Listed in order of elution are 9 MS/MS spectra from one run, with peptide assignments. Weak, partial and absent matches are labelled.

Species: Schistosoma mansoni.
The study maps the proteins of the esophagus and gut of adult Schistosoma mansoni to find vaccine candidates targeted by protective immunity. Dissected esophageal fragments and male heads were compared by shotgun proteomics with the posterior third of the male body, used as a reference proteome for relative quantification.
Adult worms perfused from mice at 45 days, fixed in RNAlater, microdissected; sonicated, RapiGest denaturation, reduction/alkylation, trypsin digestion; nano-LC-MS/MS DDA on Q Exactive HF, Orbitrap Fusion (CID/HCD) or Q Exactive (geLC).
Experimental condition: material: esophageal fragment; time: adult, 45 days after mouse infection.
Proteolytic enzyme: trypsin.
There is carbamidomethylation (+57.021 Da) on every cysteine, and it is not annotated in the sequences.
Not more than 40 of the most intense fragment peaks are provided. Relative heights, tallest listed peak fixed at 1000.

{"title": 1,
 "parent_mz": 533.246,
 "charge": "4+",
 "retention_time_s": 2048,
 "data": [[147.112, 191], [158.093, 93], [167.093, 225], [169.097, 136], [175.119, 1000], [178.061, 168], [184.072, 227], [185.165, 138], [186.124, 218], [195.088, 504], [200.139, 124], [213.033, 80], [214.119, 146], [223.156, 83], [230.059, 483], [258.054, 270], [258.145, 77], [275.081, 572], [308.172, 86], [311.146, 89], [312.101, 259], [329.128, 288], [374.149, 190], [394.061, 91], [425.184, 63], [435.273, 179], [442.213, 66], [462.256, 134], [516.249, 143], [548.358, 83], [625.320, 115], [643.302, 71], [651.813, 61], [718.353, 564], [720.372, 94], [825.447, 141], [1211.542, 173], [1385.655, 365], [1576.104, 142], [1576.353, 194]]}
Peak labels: 175.119 = y1 +R; 718.353 = y6; 651.813 = y11 2+; 275.081 = b2 +CN; 374.149 = b3 +V; 158.093 = y1-NH3; 643.302 = y11-NH3 2+; 1385.655 = y12-CH4SO; 258.054 = b2-NH3; 308.172 = internal LGH
Peptide candidates:
- CNVLGHM[Oxidation]QQGDRPSPFDR - strong, 90%
Chemical formula: C87H136N30O29S2 | Theoretical neutral mass: 2128.9531 Da | Matched intensity: 39% | Bond coverage: 5 of 17 | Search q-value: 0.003 | Precursor neutral mass: 2128.955 Da

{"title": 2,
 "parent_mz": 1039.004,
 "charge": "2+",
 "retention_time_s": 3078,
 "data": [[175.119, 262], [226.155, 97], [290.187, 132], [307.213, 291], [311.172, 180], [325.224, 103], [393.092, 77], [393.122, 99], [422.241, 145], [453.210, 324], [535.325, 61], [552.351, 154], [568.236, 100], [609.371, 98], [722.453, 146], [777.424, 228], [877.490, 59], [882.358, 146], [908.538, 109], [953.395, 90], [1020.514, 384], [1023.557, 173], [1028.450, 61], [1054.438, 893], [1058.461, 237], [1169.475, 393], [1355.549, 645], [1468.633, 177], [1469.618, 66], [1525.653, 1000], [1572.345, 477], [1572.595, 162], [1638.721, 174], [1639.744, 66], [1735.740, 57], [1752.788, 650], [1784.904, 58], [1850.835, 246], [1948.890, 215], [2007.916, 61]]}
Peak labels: 175.119 = y1 +R; 453.210 = y3 +YD; 568.236 = y4 +D; 882.358 = y7 +GQE; 953.395 = y8 +A; 1054.438 = y9 +T; 1169.475 = y10 +D; 1355.549 = y11 +W; 1468.633 = y12 +L; 1525.653 = y13 +G; 1752.788 = y15 +NL; 1948.890 = y17 +PV; 226.155 = b2 +KP; 325.224 = b3 +V; 552.351 = b5 +NL; 609.371 = b6 +G; 722.453 = b7 +L; 908.538 = b8 +W; 1023.557 = b9 +D; 1735.740 = y15-NH3; 307.213 = b3-H2O; 422.241 = b4-NH3; 535.325 = b5-NH3; 311.172 = internal PVN
Peptide candidates:
- KPVNLGLWDTAGQEDYDR - very strong, 99%
Chemical formula: C91H137N25O31 | Theoretical neutral mass: 2075.9912 Da | Matched intensity: 72% | Bond coverage: 13 of 17 | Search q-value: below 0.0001 | Precursor neutral mass: 2075.993 Da

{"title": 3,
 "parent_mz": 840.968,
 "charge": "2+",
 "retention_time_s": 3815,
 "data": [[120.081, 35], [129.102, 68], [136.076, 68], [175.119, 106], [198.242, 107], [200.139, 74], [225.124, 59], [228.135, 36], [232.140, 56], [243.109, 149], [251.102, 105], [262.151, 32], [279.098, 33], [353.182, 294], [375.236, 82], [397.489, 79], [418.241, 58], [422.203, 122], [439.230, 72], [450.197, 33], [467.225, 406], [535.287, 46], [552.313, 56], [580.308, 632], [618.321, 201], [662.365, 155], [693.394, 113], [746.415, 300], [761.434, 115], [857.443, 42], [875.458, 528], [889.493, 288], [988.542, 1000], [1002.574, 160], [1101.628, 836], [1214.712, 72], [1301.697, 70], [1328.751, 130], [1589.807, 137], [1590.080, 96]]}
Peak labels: 175.119 = y1 +R; 262.151 = y2 +S; 375.236 = y3 +L; 618.321 = y5 +NE; 746.415 = y6 +K; 875.458 = y7 +E; 988.542 = y8 +L; 1101.628 = y9 +L; 1214.712 = y10 +L; 1328.751 = y11 +N; 225.124 = b2 +[Gln->pyro-Glu]-QL; 353.182 = b3 +Q; 467.225 = b4 +N; 580.308 = b5 +L; 693.394 = b6 +L; 857.443 = y7-H2O; 450.197 = b4-NH3; 439.230 = a4; 552.313 = a5; 200.139 = internal NL-CO; 228.135 = internal NL; 243.109 = internal QN
Peptide candidates:
- [Gln->pyro-Glu]-QLQNLLLEKNELSR - very strong, 99%
Chemical formula: C73H125N21O24 | Theoretical neutral mass: 1679.9206 Da | Matched intensity: 75% | Bond coverage: 11 of 13 | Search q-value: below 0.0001 | Precursor neutral mass: 1679.921 Da
Probable second peptide in the scan: DYTGNQIQVMLSVGR [z=2] - 232.140 = y2; 279.098 = b2; 418.241 = y4; 662.365 = y6; 761.434 = y7; 889.493 = y8; 1002.574 = y9; 1301.697 = y12

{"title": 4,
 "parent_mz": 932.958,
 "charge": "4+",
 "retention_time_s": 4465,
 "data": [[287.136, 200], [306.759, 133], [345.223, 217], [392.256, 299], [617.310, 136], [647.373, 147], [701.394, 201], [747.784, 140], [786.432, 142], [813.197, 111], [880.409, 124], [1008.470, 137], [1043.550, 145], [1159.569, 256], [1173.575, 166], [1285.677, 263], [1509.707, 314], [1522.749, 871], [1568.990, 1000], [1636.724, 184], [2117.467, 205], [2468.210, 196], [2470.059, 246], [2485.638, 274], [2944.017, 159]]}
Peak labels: 345.223 = y3 +LGR; 701.394 = y6 +LQD; 1043.550 = y9 +DVQ; 1285.677 = y11 +LE; 1159.569 = b12
Peptide candidates:
- NTLKDMAVATGGIVFGDEADM[Oxidation]YKLEDVQLQDLGR - weak, 45%
- NTLKDM[Oxidation]AVATGGIVFGDEADMYKLEDVQLQDLGR - very weak, 15%
The doubt is over which residue is modified.
Precursor neutral mass: 3727.803 Da

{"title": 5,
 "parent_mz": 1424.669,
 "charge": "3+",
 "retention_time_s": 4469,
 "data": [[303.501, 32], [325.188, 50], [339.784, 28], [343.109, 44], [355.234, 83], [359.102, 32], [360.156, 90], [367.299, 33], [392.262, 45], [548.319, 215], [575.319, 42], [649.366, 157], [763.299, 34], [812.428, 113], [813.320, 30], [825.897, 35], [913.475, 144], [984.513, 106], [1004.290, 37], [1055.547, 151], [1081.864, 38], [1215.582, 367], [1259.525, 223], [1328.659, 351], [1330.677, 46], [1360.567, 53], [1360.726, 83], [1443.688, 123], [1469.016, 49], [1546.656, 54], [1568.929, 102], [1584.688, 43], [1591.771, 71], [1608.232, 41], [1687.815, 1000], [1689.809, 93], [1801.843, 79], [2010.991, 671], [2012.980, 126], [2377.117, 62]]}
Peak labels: 548.319 = y4; 649.366 = y5 +T; 325.188 = y5 2+; 812.428 = y6 +Y; 913.475 = y7 +T; 984.513 = y8 +A; 1055.547 = y9 +A; 1215.582 = y10 +C; 1328.659 = y11 +I; 1443.688 = y12 +D; 1687.815 = y14 +PF; 1801.843 = y15 +N; 2377.117 = y20; 355.234 = b3 +ILQ; 360.156 = internal PFD
Peptide candidates:
- ILQACESVTPNEDSHTLSYDPLNPFDICAATYTPIYR - strong, 90%
Chemical formula: C188H283N47O63S2 | Theoretical neutral mass: 4270.9827 Da | Matched intensity: 60% | Bond coverage: 13 of 36 | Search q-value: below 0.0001 | Precursor neutral mass: 4270.985 Da

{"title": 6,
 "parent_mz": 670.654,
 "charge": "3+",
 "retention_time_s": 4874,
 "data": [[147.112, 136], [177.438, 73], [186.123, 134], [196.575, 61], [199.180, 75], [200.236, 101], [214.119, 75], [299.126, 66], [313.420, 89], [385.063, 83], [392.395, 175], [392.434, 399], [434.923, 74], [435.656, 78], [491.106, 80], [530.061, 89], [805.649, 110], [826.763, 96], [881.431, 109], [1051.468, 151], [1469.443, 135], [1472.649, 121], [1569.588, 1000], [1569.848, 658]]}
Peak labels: 147.112 = y1 +K; 881.431 = y8; 214.119 = b2 +NV; 186.123 = a2
Peptide candidates:
- NVIDGDLCEIFNSLEGSK - weak, 60%
Precursor neutral mass: 2008.940 Da

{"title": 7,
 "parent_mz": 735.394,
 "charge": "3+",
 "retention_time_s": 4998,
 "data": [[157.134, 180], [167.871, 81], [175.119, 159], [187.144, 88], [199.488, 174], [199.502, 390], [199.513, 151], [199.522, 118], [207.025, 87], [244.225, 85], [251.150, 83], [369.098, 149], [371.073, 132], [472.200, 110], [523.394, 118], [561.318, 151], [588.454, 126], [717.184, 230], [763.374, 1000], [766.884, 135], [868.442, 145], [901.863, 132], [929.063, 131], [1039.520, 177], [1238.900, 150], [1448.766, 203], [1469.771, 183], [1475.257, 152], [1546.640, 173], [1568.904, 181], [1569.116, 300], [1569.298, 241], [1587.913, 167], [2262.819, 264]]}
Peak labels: 175.119 = y1 +R; 561.318 = y4 +CIL; 763.374 = y6 +SD; 1039.520 = y8 +YL; 157.134 = a2
Peptide candidates:
- ALPSVVNLEELYLSDCILR - weak, 60%
Precursor neutral mass: 2203.160 Da

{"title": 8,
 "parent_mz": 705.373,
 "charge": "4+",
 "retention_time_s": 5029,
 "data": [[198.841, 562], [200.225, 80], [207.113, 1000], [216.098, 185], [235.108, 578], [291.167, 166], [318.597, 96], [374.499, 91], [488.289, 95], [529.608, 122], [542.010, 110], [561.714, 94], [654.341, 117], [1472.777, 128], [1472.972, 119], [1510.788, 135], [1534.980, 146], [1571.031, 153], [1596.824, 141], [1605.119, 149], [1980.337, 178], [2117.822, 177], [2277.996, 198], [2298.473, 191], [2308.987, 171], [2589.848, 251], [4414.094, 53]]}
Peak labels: 291.167 = y3 +GSK; 654.341 = y6 +SYL; 235.108 = b2 +AY; 207.113 = a2
Peptide candidates:
- AYSPSQIGAFVLIKMKETAESYLGSK - weak, 60%
Precursor neutral mass: 2817.463 Da

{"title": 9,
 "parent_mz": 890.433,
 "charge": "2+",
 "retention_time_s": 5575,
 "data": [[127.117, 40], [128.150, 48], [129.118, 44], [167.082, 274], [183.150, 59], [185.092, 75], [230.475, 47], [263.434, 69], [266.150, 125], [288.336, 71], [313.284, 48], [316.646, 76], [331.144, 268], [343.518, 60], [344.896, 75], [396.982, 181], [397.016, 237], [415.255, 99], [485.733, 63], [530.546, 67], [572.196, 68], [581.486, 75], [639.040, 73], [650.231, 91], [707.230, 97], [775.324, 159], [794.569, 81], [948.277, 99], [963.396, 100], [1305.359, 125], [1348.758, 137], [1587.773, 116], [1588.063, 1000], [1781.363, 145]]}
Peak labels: 415.255 = y4; 331.144 = b3 +CGL
Peptide candidates:
- CGLFPSNFVDDLPSVI - weak, 60%
Precursor neutral mass: 1778.851 Da